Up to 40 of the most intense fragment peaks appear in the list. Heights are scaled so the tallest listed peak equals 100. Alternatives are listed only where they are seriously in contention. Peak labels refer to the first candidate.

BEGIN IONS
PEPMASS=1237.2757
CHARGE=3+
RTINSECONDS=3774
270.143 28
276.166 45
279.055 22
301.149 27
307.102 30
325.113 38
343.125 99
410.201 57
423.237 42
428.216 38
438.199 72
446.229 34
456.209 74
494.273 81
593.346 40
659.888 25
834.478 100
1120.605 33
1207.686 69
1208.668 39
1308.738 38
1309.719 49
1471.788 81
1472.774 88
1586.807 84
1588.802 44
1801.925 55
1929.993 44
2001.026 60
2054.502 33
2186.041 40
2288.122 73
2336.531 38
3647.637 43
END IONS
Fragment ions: y2 +TR 276.166; y3 +F 423.237; y4 +A 494.273; y5 +V 593.346; y8 +GAI 834.478; y11 +STK[Carbamidomethyl] 1207.686; y12 +T 1308.738; y13 +Y 1471.788; y14 +D 1586.807; y17 +ETL 1929.993; y18 +A 2001.026; b4-H2O 343.125; b5-H2O 456.209; int. SVN 301.149
Leading candidate: EGSSIINSTSVNAYTGQAETLDYTSTK[Carbamidomethyl]GAIVAFTR (about even, 40%)
Observed mass: 3708.805 Da

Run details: Enzyme: trypsin. Fragmented by HCD.